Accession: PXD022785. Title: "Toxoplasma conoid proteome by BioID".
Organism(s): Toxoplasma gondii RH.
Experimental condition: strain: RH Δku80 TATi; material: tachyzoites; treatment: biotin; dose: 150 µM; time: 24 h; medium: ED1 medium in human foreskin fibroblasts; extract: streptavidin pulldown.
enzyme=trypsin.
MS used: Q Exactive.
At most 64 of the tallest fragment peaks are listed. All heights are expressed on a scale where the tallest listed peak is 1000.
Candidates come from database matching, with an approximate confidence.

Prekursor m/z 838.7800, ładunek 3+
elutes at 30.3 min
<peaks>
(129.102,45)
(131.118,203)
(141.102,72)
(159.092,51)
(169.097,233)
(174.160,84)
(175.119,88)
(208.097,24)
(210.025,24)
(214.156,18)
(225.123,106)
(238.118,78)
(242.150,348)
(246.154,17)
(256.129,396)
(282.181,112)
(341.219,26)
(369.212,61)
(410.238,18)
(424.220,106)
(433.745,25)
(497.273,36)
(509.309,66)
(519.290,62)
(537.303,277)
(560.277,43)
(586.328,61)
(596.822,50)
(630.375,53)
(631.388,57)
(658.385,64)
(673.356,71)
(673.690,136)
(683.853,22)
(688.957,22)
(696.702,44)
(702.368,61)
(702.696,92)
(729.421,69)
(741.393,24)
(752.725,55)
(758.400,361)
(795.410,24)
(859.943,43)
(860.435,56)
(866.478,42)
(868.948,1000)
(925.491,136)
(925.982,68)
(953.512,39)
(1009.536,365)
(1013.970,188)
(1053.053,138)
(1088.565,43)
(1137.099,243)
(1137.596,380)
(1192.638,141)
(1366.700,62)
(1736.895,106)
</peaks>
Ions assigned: y1 (175.119), y6 (658.385), y7 (729.421), y8 (866.478), y8++ (433.745), y9 (953.512), y12 (1192.638), y12++ (596.822), y14 (1366.700), y14++ (683.853), y18 (1736.895), y18++ (868.948), y19++ (925.491), y21++ (1009.536), y22++ (1053.053), y23++ (1088.565), y24++ (1137.099), y24+++ (758.400), b2 (242.150), b4 (410.238), b5 (497.273), y18-H2O++ (859.943), y18-NH3++ (860.435), b2-NH3 (225.123), a2 (214.156), int PA-CO (141.102), int PA (169.097), int PAS-H2O (238.118), int PAS (256.129), int PAL (282.181), int SPAL (369.212), int PASPA (424.220), int PASPAL (537.303), y24++ isotope (1137.596)
Potential peptides:
#1 LQPASPALPSSVSSPAASHASSPLVR: firm, 99%
Elemental formula: C109H180N32O36 | Theoretical neutral mass: 2513.3238 Da | Mass error: -2.2 ppm | Share of listed intensity explained: 77% | Bonds covered: 13 of 25 | From protein: Uncharacterized protein (BN1205_047230, B9QFY9) | Residues: 407-432 | Order taken from the database: L1-Q2, P6-A7, P9-V12, P15-A17, S21-V25